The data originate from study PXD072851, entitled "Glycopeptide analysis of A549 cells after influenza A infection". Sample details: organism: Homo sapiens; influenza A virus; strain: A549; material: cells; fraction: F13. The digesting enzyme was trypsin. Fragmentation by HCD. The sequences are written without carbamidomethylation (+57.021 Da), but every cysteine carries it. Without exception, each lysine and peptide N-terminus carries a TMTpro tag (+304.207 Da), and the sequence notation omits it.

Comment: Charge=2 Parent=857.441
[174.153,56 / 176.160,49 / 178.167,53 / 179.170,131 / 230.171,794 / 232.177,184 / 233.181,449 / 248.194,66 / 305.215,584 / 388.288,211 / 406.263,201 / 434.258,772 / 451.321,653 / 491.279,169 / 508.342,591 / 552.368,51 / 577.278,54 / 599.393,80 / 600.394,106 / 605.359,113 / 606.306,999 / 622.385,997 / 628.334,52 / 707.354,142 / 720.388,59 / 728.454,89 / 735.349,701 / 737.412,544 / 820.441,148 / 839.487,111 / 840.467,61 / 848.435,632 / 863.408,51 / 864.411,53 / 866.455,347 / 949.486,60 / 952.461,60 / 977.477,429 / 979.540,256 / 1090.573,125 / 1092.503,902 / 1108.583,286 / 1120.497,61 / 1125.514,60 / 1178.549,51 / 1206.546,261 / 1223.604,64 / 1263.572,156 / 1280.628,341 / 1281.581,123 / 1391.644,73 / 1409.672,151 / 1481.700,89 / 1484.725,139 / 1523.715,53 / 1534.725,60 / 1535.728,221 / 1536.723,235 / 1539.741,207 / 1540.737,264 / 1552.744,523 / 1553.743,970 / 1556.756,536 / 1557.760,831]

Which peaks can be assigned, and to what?
451.32	y1+ +K
508.34	y2+ +G
622.39	y3+ +N
737.41	y4+ +D
866.46	y5+ +E
979.54	y6+ +L
1108.58	y7+ +E
1223.60	y8+ +D
1280.63	y9+ +G
434.26	b1+ +E
491.28	b2+ +G
606.31	b3+ +D
735.35	b4+ +E
848.44	b5+ +L
977.48	b6+ +E
1092.50	b7+ +D
1206.55	b8+ +N
1263.57	b9+ +G
605.36	y3-NH3+
720.39	y4-NH3+
1090.57	y7-H2O+
406.26	a1+
707.35	a4+
820.44	a5+
949.49	a6+
1178.55	a8+
305.22	cleaved tag

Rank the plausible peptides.
EGDELEDNGK
Assignment confidence: 0.99

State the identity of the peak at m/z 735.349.
Ion b4+ is the peak at m/z 735.349: the first 4 residues (EGDE), charge 1+.

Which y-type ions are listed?
y1, y2, y3, y4, y5, y6, y7, y8 and y9.